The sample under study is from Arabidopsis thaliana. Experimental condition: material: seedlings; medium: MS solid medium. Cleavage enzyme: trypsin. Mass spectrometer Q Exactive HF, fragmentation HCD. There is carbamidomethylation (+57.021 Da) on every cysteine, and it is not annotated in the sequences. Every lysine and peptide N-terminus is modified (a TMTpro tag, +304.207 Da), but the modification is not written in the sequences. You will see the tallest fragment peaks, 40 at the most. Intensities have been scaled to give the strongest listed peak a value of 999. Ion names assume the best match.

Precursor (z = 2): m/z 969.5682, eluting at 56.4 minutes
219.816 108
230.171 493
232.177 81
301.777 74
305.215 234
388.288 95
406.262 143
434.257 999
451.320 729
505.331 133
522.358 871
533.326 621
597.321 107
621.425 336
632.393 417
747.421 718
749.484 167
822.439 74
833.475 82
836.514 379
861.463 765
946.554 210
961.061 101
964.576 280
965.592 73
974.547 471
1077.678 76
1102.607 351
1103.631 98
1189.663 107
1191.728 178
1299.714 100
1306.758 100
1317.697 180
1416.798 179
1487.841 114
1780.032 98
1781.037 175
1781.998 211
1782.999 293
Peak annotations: 451.320: y1+ +K, 522.358: y2+ +A, 621.425: y3+ +V, 749.484: y4+ +Q, 836.514: y5+ +S, 964.576: y6+ +Q, 434.257: b1+ +E, 533.326: b2+ +V, 632.393: b3+ +V, 747.421: b4+ +D, 861.463: b5+ +N, 974.547: b6+ +I, 1102.607: b7+ +Q, 1317.697: b9+ +SQ, 1487.841: y11-NH3+, 406.262: a1+, 505.331: a2+, 946.554: a6+, 305.215: intact tag
Call: EVVDNIQSQVAK, fairly high
Matched intensity: 74%
Bond coverage: 11 of 11
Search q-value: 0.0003
Precursor neutral mass: 1937.122 Da
Residues whose order the peaks leave open: none